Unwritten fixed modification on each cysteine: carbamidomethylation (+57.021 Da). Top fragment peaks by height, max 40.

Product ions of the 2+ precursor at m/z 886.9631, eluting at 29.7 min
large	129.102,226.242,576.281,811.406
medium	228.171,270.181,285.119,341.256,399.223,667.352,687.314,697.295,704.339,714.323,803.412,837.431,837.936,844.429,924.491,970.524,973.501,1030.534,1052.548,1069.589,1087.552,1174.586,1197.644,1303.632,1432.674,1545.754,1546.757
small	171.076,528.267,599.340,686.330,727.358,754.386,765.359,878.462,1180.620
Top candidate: VKLEESGGGLVQPGGSMK
Certainty: near certain
Calculated monoisotopic mass: 1771.9138 Da
Backbone bonds with an ion: 10 of 17
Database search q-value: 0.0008
Specificity: one end was not made by the enzyme
Order not shown by the fragments: G8-L10, P13-K18
Explained peaks:
- y6, 576.281
- y1-H2O, 129.102
- b14-H2O 2+, 667.352
- y7-NH3, 687.314
- y13, 1174.586
- b2, 228.171
- b12, 1197.644
- y14, 1303.632
- y12, 1087.552
- y16 iso1, 1546.757
- y16, 1545.754
- y15, 1432.674
- y17 2+ iso1, 837.936
- b3, 341.256
- internal GLV, 270.181
- y17 2+, 837.431
- y7, 704.339
- b11, 1069.589
- y11, 1030.534
- y8, 803.412
- b10, 970.524
- b12-NH3, 1180.620
- y7-H2O, 686.330
- b5, 599.340

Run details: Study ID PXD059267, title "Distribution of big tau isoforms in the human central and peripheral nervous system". This one is from Homo sapiens. Tissue homogenates; tau immunoprecipitated with antibody cocktail, reduced/alkylated, on-bead trypsin digestion, HLB desalting; nanoLC C18 (HSS T3) 55 min gradient on Orbitrap Exploris 480, positive mode DDA with HCD. The peptides come from proteins digested with trypsin. Precursors were fragmented using HCD; instrument: Orbitrap Exploris 480.